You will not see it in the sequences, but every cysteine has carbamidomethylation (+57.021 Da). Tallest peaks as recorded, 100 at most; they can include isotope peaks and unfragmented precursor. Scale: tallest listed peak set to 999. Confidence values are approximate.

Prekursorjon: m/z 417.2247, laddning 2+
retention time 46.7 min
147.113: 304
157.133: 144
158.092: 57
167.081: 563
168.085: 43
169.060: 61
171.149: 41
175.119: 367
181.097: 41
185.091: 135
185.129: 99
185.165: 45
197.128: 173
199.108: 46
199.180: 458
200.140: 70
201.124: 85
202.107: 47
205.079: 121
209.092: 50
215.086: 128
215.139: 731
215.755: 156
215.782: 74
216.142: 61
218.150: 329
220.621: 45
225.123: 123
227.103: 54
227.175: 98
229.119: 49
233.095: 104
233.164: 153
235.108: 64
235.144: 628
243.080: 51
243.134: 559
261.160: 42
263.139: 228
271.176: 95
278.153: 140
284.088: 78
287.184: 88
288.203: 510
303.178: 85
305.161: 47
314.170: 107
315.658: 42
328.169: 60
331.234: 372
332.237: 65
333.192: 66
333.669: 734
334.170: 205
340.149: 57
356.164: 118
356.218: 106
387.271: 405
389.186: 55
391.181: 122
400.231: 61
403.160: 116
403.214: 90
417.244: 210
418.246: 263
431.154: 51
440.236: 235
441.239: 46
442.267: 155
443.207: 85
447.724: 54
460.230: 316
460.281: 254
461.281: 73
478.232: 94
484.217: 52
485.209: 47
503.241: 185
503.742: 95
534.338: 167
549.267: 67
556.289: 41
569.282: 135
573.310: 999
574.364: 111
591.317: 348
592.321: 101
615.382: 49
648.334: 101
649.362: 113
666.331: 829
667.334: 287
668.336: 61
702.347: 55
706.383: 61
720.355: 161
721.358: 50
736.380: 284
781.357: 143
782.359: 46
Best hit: LELEMAK
Confidence: 0.35
Could also be: LELAEMK, 0.35
More than one sequence is compatible with the scan.
Precursor neutral mass: 832.435 Da
Explained peaks (first sequence):
y1 147.113
y2 218.150
y4 478.232
y5 591.317
y6 720.355
b2 243.134
b3 356.218
y2-H2O 200.140
y2-NH3 201.124
y5-H2O 573.310
y6-H2O 702.347
b2-H2O 225.123
a2 215.139
a2 isotope 216.142
y5 isotope 592.321
y6 isotope 721.358

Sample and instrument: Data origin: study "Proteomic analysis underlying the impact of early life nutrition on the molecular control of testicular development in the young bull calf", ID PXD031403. Sample organism: Bos taurus. Testis tissue homogenized, digested with PreOmics iST kit; label-free DDA on Q Exactive HF-X with M-Class UPLC, C18 column, 85 min gradient. Sample details: material: testes parenchyma. The protease here was trypsin. Fragmentation = HCD.